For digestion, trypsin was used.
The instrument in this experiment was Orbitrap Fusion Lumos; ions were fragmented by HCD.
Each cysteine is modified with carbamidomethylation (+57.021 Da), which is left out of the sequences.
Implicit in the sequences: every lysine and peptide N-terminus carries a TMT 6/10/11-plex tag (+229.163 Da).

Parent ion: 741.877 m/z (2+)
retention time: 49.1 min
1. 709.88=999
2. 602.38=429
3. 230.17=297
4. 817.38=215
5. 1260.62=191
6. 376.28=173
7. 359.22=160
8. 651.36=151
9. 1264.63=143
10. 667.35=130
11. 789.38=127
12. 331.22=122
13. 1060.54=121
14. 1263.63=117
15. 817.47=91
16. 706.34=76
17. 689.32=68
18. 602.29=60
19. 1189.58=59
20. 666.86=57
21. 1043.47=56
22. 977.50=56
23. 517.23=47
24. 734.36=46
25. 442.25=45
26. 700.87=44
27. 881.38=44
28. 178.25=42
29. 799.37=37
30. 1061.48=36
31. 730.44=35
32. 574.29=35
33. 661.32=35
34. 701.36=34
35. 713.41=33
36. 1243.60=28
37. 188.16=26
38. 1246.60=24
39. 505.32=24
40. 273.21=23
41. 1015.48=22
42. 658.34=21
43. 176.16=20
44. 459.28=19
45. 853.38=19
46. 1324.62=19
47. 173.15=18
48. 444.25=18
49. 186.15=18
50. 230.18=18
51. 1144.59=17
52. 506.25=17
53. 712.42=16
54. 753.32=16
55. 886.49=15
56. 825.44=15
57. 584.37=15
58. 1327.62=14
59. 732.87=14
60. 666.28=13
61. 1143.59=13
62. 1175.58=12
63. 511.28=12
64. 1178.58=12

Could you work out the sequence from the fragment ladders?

The neutral mass calculated from the precursor m/z 741.877 and charge 2+ is 1481.739 Da.

y series, C-terminal end first, starting from the mass of water plus a proton (19.018):
y1 376.28: +357.26 = K(+229.16)
y2 505.32: +129.04 = E
y3 602.38: +97.06 = P
y4 730.44: +128.06 = Q
y5 817.47: +87.03 = S
y6 977.50: +160.03 = C(+57.02)
Last y ion to whole peptide (MH+): 505.25 = a gap consistent with E + M(+15.99), after taking off the terminal +229.16

b ions, from the N-terminus, starting at a proton (1.007):
b1 359.22: +358.21 = E with the terminal +229.16
b2 506.25: +147.03 = M(+15.99)
b3 666.28: +160.03 = C(+57.02)
b4 753.32: +87.04 = S
b5 881.38: +128.06 = Q
Spacing between the final b ion and MH+ minus water: 583.36 = a stretch that the mass alone does not identify

The peptide EM(+15.99)CSQPEK is the match, with a theoretical mass of 1481.726 Da.

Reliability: confident, 99%
Identified fragments: 230.17 whole tag | 331.22 a1+ | 359.22 b1+ | 376.28 y1+ | 442.25 b2-CH4SO+ | 505.32 y2+ | 506.25 b2+ | 584.37 y3-H2O+ | 602.29 b3-CH4SO+ | 602.38 y3+ | 666.28 b3+ | 689.32 b4-CH4SO+ | 709.88 p-CH4SO++ | 712.42 y4-H2O+ | 713.41 y4-NH3+ | 730.44 y4+ | 732.87 p-H2O++ | 753.32 b4+ | 817.38 b5-CH4SO+ | 817.47 y5+ | 853.38 a5+ | 881.38 b5+ | 977.50 y6+ | 1043.47 b7-CH4SO+ | 1060.54 y7-CH4SO+